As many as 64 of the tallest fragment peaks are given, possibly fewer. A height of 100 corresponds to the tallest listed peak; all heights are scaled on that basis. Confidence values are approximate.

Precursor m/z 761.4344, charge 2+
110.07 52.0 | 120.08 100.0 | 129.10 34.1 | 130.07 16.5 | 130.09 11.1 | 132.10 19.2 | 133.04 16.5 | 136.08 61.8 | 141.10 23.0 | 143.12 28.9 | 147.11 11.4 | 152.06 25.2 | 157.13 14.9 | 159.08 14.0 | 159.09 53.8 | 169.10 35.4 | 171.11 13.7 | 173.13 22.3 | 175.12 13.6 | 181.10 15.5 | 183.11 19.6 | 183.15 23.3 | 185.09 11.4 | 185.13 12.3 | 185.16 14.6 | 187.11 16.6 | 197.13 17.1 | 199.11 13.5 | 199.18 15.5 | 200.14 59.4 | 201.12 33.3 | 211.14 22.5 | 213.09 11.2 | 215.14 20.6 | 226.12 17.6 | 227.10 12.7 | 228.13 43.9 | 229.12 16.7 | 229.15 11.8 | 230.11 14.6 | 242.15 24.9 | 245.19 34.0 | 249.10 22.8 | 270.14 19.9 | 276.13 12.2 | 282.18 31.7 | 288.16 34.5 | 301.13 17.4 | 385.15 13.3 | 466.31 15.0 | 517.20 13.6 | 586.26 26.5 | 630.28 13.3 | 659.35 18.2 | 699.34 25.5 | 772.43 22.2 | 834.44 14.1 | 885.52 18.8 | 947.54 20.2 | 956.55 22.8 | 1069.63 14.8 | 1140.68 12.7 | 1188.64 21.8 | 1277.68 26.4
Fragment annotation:
immonium H: 110.07
y1: 132.10
a2: 200.14
b2: 228.13
y2: 245.19
b7: 834.44
b8: 947.54
b11-18: 1188.64
b12: 1277.68
Proposed peptide: NILQLHDLTTGALL
How sure: 0.50
Measured neutral mass: 1520.854 Da

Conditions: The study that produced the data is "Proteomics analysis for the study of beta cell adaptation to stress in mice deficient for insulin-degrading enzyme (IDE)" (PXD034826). The sample analysed here came from Mus musculus. Experimental condition: strain: NOD; material: pancreatic islets. Cleavage enzyme: trypsin. Instrument for these spectra: timsTOF. The peak lists were processed by MaxQuant, which moves fragments of known charge to their 1+ m/z.